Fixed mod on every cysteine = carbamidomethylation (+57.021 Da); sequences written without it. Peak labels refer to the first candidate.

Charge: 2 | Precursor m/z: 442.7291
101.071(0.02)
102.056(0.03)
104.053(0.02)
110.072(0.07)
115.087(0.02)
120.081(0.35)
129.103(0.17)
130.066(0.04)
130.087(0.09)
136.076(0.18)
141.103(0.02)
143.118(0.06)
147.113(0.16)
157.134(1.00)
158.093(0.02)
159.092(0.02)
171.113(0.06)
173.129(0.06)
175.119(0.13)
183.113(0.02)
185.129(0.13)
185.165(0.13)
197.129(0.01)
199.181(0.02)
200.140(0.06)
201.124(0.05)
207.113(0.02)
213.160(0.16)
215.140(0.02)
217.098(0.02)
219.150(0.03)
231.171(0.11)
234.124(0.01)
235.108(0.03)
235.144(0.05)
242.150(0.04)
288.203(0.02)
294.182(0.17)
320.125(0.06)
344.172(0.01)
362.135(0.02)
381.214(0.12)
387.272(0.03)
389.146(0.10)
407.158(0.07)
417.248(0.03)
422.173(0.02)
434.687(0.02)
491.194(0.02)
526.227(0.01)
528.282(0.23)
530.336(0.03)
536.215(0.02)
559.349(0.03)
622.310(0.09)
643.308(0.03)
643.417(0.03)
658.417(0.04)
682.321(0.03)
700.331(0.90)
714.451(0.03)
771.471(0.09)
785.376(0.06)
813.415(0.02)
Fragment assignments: {"147.113": "y1+", "294.182": "y2+", "381.214": "y3+", "528.282": "y4+", "643.308": "y5+", "700.331": "y6+", "813.415": "y7+", "185.129": "b2+", "242.150": "b3+", "129.103": "y1-H2O+", "130.087": "y1-NH3+", "682.321": "y6-H2O+", "157.134": "a2+", "143.118": "int. IG-CO", "171.113": "int. IG", "207.113": "int. FS-CO", "217.098": "int. FS-H2O", "235.108": "int. FS", "320.125": "int. GDF", "407.158": "int. GDFS", "120.081": "immonium F"}
Proposed sequence: AIGDFSFK
Match confidence: high, 99%
Mods: none
Molecular formula: C42H61N9O12
Calculated mass: 883.4440 Da
Explained intensity: 65%
Bond coverage: 7 of 7
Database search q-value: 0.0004
Protein: protein-serine/threonine phosphatase (Tb11.01.6540, Q381U4)
Location: 264-271
Species: Trypanosoma brucei

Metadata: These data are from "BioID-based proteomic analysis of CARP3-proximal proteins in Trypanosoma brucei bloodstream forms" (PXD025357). The sample comes from Trypanosoma brucei. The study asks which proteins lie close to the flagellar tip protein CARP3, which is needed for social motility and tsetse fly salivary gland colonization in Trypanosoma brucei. Experimental condition: material: cells; time: bloodstream form. The protein sample was treated with trypsin for digestion. Acquisition instrument: Q Exactive. Peaks come from MaxQuant's processed lists, in which most multiply charged fragments are given as 1+.